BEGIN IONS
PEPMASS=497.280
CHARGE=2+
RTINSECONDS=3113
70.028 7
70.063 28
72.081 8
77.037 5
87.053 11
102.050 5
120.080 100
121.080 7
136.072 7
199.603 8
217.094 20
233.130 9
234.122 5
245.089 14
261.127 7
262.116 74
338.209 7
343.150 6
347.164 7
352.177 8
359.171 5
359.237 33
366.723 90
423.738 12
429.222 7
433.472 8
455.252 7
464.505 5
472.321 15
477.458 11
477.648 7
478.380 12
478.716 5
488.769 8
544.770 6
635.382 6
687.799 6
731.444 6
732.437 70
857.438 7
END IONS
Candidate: FNPYIIAR (high, 99%)
PTMs: none
Theoretical neutral mass: 992.5444 Da
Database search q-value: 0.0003
Order taken from the database: I6-R8
Assignments: 70.063 = P immonium, 120.080 = F immonium, 136.072 = Y immonium, 234.122 = a2, 245.089 = b2-NH3, 262.116 = b2, 359.171 = b3, 359.237 = y3, 366.723 = y6++, 423.738 = y7++, 472.321 = y4, 488.769 = parent-NH3++, 635.382 = y5, 732.437 = y6

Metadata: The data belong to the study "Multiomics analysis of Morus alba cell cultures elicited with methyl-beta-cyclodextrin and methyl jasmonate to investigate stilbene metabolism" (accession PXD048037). Taxon: Morus alba. Sample details: material: suspension culture cells; extract: total protein, phenol extraction, tryptic digest. Protein digestion was performed with trypsin. Mass spectrometer 6550 iFunnel Q-TOF LC/MS, fragmentation CID.